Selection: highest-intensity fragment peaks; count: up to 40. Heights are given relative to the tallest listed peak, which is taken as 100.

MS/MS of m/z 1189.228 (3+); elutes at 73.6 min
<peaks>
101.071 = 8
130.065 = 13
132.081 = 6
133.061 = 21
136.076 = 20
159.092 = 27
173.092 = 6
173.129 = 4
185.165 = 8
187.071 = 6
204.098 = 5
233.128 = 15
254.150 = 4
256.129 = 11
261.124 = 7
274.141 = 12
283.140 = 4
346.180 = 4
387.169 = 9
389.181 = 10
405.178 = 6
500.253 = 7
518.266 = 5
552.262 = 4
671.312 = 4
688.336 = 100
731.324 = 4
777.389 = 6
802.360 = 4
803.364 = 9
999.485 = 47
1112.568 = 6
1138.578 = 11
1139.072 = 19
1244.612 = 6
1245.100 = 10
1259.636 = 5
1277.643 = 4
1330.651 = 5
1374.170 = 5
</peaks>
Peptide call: TATMLC[+57.0215]AASGNPDPEITWFKDFLPVDPSASNGR (90%)
Modifications: carbamidomethylation on C6
Chemical formula: C156H237N41O51S2
Monoisotopic mass: 3564.6654 Da
Bonds covered: 12 of 32
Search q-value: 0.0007
Stretches of unproven order: T1-A2, C6-N11, P12-D13, P14-D21, P24-V25, P27-S30, N31-R33
Labelled peaks: 159.092 -> imm W, 173.092 -> b2, 256.129 -> b3-H2O, 274.141 -> b3, 346.180 -> y3, 387.169 -> b4-H2O, 405.178 -> b4, 518.266 -> b5, 552.262 -> internal PDPEI, 671.312 -> y7-NH3, 688.336 -> y7, 731.324 -> b7-H2O, 802.360 -> b8-H2O, 803.364 -> y8, 999.485 -> y10, 1112.568 -> y11, 1138.578 -> y20^2, 1139.072 -> y20^2+i, 1244.612 -> y22^2, 1259.636 -> y12

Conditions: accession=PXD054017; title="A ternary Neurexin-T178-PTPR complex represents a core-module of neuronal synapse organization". The study covers Mus musculus and Rattus norvegicus. Conditions of this sample: genotype: T178B knockdown (shRNA); treatment: affinity purification with anti-PTPRS; method: Q Exactive HF-X, HCD top25. The enzyme used for digestion was trypsin.